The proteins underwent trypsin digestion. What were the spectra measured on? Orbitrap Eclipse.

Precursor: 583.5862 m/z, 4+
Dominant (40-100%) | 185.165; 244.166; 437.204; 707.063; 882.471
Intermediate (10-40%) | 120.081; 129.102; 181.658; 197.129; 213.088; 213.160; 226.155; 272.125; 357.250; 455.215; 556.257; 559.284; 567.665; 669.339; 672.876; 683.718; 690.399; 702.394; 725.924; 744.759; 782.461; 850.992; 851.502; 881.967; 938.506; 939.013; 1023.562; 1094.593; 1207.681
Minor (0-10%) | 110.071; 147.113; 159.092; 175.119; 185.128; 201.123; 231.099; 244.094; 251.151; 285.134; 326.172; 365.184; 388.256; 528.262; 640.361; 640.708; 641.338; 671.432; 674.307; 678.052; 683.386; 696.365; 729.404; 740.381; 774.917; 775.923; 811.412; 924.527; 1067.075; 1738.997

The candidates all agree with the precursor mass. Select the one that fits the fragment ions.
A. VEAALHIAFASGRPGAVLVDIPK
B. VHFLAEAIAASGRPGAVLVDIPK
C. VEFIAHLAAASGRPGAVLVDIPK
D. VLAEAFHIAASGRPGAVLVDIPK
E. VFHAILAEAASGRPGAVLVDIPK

The answer is D. Matches among the b and y ions: 9 for A, 9 for B, 8 for C, 16 for D and 8 for E.

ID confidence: 99%
Peak identities:
  147.113 y1
  244.166 y2
  357.250 y3
  690.399 y14++
  725.924 y15++
  782.461 y16++
  850.992 y17++
  567.665 y17+++
  924.527 y18++
  640.361 y19+++
  683.386 y20+++
  707.063 y21+++
  744.759 y22+++
  213.160 b2
  1023.562 b10
  774.917 b16++
  129.102 y1-H2O
  226.155 y2-H2O
  185.165 a2
  185.128 internal-LA
  251.151 internal-HI
  272.125 internal-AEA
  285.134 internal-FH
  326.172 internal-DIP
  110.071 immonium H
  120.081 immonium F
  683.718 y20+++ iso1